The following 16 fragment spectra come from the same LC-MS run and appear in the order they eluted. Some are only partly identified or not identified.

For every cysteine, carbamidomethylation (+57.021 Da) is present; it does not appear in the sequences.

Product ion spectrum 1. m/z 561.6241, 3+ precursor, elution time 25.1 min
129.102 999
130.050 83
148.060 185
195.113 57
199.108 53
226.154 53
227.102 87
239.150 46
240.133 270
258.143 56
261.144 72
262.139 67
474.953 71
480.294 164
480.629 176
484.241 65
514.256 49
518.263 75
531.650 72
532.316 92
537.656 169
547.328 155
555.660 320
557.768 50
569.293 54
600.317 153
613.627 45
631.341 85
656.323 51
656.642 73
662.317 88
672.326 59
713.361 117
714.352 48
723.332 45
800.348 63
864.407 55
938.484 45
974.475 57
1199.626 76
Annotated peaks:
  240.13 b2-H2O
  258.14 b2
  262.14 y2
  484.24 b4
  518.26 y4
  569.29 internal-PKDEV
  600.32 y10^2
  631.34 y5
  656.32 y11-NH3^2
  713.36 y12^2
  974.48 y8
  1199.63 y10
Best candidate: KEPEPKDEVLQQKD (prob. 90%)

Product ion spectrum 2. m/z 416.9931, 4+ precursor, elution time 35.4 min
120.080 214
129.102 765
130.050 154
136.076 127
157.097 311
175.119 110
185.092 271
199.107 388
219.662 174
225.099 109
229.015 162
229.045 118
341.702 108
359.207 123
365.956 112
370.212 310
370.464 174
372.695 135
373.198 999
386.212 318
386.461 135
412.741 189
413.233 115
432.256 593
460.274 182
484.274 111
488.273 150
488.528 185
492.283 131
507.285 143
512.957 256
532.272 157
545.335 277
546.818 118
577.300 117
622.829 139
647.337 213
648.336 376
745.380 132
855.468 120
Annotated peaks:
  120.08 b2-H2O^2
  175.12 y1
  341.70 y6^2
  412.74 precursor-NH3^4
  432.26 y4
  492.28 b8^2
  512.96 y13^3
  545.34 y5
Best candidate: KQIRQLESHLSLGR (prob. 90%)

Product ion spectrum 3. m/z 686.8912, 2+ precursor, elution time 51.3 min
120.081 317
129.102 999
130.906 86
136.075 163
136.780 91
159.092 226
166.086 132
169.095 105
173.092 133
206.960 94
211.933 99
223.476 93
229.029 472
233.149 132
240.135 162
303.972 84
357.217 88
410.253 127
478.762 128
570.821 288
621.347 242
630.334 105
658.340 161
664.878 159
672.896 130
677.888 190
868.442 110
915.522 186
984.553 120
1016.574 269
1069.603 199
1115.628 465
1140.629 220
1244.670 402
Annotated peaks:
  173.09 internal-TA
  233.15 y2
  240.14 b2-H2O
  357.22 b3
  478.76 b9^2
  570.82 b11^2
  621.35 b12^2
  677.89 precursor-H2O^2
  868.44 b8-NH3
  915.52 y9
  1016.57 y10
  1069.60 b10
  1115.63 y11
  1140.63 b11
  1244.67 y12
Best candidate: KEVTAAREALATL (prob. 99%)

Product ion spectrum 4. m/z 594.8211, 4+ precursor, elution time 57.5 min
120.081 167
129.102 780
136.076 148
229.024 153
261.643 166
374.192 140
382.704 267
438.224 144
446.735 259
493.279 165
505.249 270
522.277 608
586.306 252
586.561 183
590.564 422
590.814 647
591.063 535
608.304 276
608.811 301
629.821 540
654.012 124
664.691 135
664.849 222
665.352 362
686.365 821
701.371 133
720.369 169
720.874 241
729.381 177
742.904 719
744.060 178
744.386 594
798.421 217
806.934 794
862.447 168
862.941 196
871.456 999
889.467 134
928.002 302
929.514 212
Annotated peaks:
  120.08 b2-H2O^2
  261.64 b4^2
  374.19 b6-NH3^2
  382.70 b6^2
  438.22 b7-NH3^2
  446.74 b7^2
  505.25 b4-NH3
  522.28 b4
  590.56 precursor-NH3^4
  590.81 precursor-NH3^4 isotope
  591.06 precursor-NH3^4 2nd isotope
  629.82 y11^2
  664.69 y17^3
  686.37 y12^2
  742.90 y13^2
  798.42 y14-NH3^2
  806.93 y14^2
  862.45 y15-H2O^2
  862.94 y15-NH3^2
  871.46 y15^2
  928.00 y16^2
Best candidate: KQQHIEQLLAERDLERAEVA (prob. 90%)

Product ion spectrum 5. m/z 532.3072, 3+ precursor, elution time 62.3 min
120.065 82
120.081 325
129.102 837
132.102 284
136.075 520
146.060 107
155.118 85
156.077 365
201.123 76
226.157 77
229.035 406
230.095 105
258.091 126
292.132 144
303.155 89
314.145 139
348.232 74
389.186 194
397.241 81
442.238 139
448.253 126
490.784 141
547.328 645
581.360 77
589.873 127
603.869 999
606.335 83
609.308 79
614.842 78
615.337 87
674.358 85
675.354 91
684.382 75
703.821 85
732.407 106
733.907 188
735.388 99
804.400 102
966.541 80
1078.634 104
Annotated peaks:
  132.10 y1
  226.16 b2
  292.13 y2
  389.19 y3
  490.78 b9^2
  547.33 b10^2
  603.87 b11^2
  732.41 b13^2
  733.91 y13^2
Best candidate: KPSAIQQRAILPCI (prob. 50%); or KPSAIQQRAIIPCI (prob. 50%)

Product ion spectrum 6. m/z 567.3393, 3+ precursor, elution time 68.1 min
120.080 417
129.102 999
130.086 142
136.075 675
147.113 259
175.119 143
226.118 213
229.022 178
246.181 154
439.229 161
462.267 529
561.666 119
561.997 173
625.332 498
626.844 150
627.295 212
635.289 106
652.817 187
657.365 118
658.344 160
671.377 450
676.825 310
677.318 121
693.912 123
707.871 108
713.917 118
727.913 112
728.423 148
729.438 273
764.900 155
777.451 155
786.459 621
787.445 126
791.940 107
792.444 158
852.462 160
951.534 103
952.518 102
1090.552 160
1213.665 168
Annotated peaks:
  129.10 y1-H2O
  130.09 y1-NH3
  147.11 y1
  226.12 b2-NH3
  246.18 y2
  561.67 precursor-NH3^3
  562.00 precursor-NH3^3 isotope
  671.38 b13^2
  693.91 y13^2
  727.91 b14^2
  729.44 y14^2
  777.45 b15^2
  786.46 y15^2
Best candidate: KNAGSLLTRSLAEIVK (prob. 90%)

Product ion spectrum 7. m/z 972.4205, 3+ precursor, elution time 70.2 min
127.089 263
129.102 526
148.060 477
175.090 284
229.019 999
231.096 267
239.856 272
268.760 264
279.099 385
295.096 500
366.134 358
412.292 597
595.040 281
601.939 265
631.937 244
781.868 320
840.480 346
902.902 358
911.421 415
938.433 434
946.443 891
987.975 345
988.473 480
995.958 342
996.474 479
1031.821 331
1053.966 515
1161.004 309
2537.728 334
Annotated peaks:
  148.06 y1
  231.10 y2-CH4SO
  295.10 y2
  366.13 y3
  412.29 b4
  902.90 b16^2
  938.43 b17^2
  987.98 b18^2
  988.47 b18^2 isotope
  1161.00 b21^2
Best candidate: KAVIKNADMSEDMQQDAVDCATQAM[Oxidation]E (prob. 90%)

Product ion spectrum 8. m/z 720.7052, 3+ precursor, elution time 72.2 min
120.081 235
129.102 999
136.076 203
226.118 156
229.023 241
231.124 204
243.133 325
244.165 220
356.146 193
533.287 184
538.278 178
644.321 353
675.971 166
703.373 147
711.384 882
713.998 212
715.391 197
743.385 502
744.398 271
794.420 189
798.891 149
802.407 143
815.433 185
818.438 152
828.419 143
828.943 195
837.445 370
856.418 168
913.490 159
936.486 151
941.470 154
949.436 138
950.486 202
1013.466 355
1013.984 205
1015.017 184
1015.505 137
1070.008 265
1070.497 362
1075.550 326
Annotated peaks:
  120.08 immonium F
  226.12 b2-H2O
  243.13 y2-H2O
  356.15 internal-PEE
  538.28 b9^2
  711.38 b12-H2O^2
  715.39 b6-H2O
  798.89 y14-NH3^2
  837.45 b14^2
  950.49 b16^2
  1015.02 b17^2
  1075.55 b9
Best candidate: KDRFSVNLDVKHFSPEEL (prob. 60%)

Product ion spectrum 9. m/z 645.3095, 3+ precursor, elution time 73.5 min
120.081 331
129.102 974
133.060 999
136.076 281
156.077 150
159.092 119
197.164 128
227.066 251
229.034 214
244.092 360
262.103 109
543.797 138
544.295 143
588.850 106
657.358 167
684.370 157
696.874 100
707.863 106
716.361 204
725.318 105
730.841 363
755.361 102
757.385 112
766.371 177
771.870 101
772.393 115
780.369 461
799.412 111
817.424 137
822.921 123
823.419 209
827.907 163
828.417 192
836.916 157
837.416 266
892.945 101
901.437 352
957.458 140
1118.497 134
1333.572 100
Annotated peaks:
  133.06 y1
  244.09 y2-H2O
  262.10 y2
  716.36 b6
  730.84 b13^2
  771.87 b14-NH3^2
  780.37 b14^2
  827.91 b15-H2O^2
  828.42 b15-NH3^2
  836.92 b15^2
  837.42 b15^2 isotope
  901.44 b16^2
  1118.50 b10
  1333.57 y12
Best candidate: KLDLMDEGTDARDVLEN (prob. 90%)

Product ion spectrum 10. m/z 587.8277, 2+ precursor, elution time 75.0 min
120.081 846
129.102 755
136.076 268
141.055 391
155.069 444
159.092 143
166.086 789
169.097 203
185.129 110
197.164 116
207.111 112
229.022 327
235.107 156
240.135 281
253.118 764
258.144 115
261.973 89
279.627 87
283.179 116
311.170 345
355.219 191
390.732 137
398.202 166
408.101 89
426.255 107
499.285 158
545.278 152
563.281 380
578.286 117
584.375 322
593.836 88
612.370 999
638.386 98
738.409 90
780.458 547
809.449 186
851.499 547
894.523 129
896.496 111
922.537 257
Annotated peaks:
  120.08 immonium F
  166.09 y1
  169.10 internal-PA
  185.13 internal-AL
  235.11 y2-H2O
  240.14 b2-H2O
  253.12 y2
  258.14 b2
  311.17 b3-H2O
  355.22 b7^2
  390.73 b8^2
  398.20 internal-PAAAS
  426.26 b9^2
  499.29 b5
  545.28 y6-H2O
  563.28 y6
  584.38 a6
  612.37 b6
  780.46 b8
  851.50 b9
  922.54 b10
Best candidate: KEALGIPAAASF (prob. 99%)

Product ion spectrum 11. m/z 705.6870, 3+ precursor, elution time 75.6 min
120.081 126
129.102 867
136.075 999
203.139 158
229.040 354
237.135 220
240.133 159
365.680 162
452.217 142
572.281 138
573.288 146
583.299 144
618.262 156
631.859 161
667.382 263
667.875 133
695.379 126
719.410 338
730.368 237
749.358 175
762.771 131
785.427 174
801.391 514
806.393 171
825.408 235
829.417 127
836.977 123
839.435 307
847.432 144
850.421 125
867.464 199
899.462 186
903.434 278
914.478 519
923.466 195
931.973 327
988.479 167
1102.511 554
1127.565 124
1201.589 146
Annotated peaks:
  136.08 immonium Y
  365.68 b6^2
  730.37 b6
  801.39 b7
  825.41 y7
  867.46 b15^2
  914.48 b8
  923.47 b16-NH3^2
  931.97 b16^2
  988.48 y8
  1102.51 y9
  1201.59 y10
Best candidate: KCLEQAALVNYSRLSEYA (prob. 90%)

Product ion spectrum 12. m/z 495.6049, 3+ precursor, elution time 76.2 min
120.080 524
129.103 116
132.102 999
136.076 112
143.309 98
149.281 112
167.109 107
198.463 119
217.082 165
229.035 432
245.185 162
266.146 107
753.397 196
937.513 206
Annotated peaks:
  120.08 immonium F
  129.10 b2^2
  132.10 y1
  136.08 immonium Y
  217.08 internal-SE
  245.19 y2
  753.40 b6
  937.51 b8
Best candidate: KKYDAFLASESLI (prob. 90%)

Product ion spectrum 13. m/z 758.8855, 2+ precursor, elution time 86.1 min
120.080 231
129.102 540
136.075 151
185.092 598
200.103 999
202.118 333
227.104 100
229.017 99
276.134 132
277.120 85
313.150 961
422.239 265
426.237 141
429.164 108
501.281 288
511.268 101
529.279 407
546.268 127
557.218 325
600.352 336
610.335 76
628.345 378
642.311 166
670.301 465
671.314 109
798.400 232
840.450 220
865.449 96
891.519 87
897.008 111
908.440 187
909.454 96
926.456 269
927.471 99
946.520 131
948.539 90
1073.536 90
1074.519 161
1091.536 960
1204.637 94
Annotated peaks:
  120.08 immonium F
  185.09 b2
  276.13 y2-H2O
  277.12 y2-NH3
  313.15 b3
  422.24 y3
  426.24 b4
  429.16 internal-PESD
  546.27 y9^2
  557.22 internal-PESDQ
  670.30 internal-PESDQI
  865.45 y7
  1073.54 y9-H2O
  1074.52 y9-NH3
  1091.54 y9
  1204.64 y10
Best candidate: [Acetyl]-AAQIPESDQIKQF (prob. 90%)

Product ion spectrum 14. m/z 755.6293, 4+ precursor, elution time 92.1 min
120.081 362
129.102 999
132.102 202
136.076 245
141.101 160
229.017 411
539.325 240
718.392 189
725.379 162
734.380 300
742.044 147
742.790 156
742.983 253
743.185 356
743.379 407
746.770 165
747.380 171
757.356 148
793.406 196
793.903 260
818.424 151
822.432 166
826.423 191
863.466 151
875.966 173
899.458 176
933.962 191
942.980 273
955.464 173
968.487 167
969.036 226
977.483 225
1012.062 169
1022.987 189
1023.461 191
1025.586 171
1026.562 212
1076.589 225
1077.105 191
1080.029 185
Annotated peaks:
  132.10 y1
  734.38 b13-NH3^2
  793.41 b14^2
  793.90 b14^2 isotope
  899.46 b16^2
  933.96 b17-H2O^2
  942.98 b17^2
  1022.99 b18^2
Best candidate: KIQHSITAQDHQPTPDSCIISM[Oxidation]VVGQL (prob. 60%)

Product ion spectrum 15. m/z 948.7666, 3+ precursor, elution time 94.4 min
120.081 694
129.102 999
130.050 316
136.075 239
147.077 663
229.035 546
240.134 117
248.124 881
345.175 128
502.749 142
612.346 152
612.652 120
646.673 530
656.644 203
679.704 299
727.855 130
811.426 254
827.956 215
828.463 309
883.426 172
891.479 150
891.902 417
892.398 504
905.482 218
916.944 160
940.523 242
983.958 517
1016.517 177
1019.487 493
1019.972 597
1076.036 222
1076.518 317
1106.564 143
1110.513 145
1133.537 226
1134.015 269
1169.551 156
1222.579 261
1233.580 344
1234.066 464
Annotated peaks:
  130.05 y1-NH3
  147.08 y1
  248.12 y2
  345.18 b3
  891.90 b17^2
  892.40 b17^2 isotope
  983.96 b19^2
  1019.49 b20^2
  1076.04 b21^2
  1133.54 b22^2
  1233.58 b24^2
Best candidate: KSEPSSPDHGSSTIEQDLAALDAEMTQ (prob. 90%)

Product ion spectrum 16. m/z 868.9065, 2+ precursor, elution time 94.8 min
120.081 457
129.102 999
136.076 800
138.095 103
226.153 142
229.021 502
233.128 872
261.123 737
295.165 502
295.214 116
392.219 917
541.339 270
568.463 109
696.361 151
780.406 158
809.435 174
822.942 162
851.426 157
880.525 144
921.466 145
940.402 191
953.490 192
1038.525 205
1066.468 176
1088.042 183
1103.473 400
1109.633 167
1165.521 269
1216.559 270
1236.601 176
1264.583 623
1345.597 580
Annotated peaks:
  120.08 immonium F
  136.08 immonium Y
  295.17 y2
  392.22 y3
  940.40 b7
  1103.47 b8
  1216.56 b9
  1345.60 b10
Best candidate: KYEEENFYLEPYL (prob. 90%)

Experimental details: Taxonomy: Homo sapiens. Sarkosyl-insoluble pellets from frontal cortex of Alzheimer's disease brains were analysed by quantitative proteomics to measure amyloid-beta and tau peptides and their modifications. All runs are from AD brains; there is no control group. Experimental condition: material: frontal cortex; clinical group: Alzheimer's disease. Proteins were proteolysed with Lys-N. Measured on Orbitrap Eclipse (HCD).